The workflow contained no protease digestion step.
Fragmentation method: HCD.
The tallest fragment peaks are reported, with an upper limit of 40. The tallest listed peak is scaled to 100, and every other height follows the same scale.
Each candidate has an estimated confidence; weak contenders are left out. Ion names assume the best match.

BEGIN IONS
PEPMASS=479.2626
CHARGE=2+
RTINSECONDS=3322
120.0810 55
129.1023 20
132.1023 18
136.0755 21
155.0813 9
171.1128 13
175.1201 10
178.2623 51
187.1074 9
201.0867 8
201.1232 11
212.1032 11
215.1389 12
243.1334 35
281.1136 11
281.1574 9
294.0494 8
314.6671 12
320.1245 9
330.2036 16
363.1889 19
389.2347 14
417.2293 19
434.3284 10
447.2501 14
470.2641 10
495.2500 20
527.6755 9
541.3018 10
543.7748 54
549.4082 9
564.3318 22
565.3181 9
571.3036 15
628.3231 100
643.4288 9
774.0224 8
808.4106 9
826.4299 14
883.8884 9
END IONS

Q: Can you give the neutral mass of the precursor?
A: Mass (neutral) 956.511 Da, computed as (m/z − 1.00728) × 2.

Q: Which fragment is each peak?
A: 132.10 = y1 +L; 330.20 = y3 +PT; 541.30 = y6 +PGG; 417.23 = b3 +M[Oxidation]RL; 571.30 = b5 +PG; 628.32 = b6 +G; 314.67 = b6^2; 363.19 = b7^2 +P; 826.43 = b8 +T; 215.14 = y2-18; 808.41 = b8-18; 389.23 = a3; 470.26 = parent-18^2; 212.10 = PGG internal

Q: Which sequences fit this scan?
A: M[Oxidation]RLPGGPTL (confidence 98%)

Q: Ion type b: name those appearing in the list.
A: b3, b5, b6, b7 and b8.

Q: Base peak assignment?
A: The signal at m/z 628.3231 is annotated b6: the first 6 residues (MRLPGG), charge 1+.

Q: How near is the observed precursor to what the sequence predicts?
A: Referenced to the computed m/z of 479.2629, the error is -0.7 ppm.